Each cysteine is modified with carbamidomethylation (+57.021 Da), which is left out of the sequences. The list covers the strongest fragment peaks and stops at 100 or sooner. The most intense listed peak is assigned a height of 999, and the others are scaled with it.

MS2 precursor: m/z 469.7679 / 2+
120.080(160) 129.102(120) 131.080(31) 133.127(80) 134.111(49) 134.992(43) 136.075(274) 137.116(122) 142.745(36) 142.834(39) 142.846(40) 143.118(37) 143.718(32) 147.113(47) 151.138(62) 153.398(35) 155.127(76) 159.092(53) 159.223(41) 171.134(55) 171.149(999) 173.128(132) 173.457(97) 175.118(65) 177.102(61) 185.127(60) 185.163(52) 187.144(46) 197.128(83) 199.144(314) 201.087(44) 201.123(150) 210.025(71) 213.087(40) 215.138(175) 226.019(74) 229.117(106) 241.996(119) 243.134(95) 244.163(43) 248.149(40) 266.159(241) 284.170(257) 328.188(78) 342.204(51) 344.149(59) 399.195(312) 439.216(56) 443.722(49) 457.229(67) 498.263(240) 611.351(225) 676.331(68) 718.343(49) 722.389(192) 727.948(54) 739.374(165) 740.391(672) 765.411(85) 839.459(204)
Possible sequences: {"VVEIVDEK[+8.0142]": 0.99}
Chemical formula: C35[13C]6H71N7[15N]2O15
Intensity explained: 59%
Cleavages seen: 7 of 7
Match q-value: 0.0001
Species: Homo sapiens
Observed mass: 937.521 Da
Residues whose order the peaks leave open: none
Interpreted peaks:
155.127  y1
284.170  y2
399.195  y3
498.263  y4
611.351  y5
740.391  y6
839.459  y7
199.144  b2
328.188  b3
137.116  y1-H2O
266.159  y2-H2O
171.149  a2
201.123  int(VE-CO)
215.138  int(EI-CO)
229.117  int(VE)
243.134  int(EI)
342.204  int(VEI)
457.229  int(EIVD)

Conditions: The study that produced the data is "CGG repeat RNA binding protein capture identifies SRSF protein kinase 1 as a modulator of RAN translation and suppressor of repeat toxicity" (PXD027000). Sample: Homo sapiens. The study captures proteins bound to CGG repeat RNA inside cells to find regulators of repeat-associated non-AUG (RAN) translation in FXTAS. HEK293T cells were SILAC-labelled, with light cells expressing a PP7-tagged AUG-nLuc control RNA, medium cells a CGG100 repeat RNA and heavy cells a GGGGCC70 repeat RNA. Tagged RNAs were pulled down via FLAG-tagged PP7 coat protein under basal conditions or after thapsigargin-induced stress, in two independent experiments. Peptides were produced with trypsin as the protease. These are HCD spectra acquired on Orbitrap Fusion.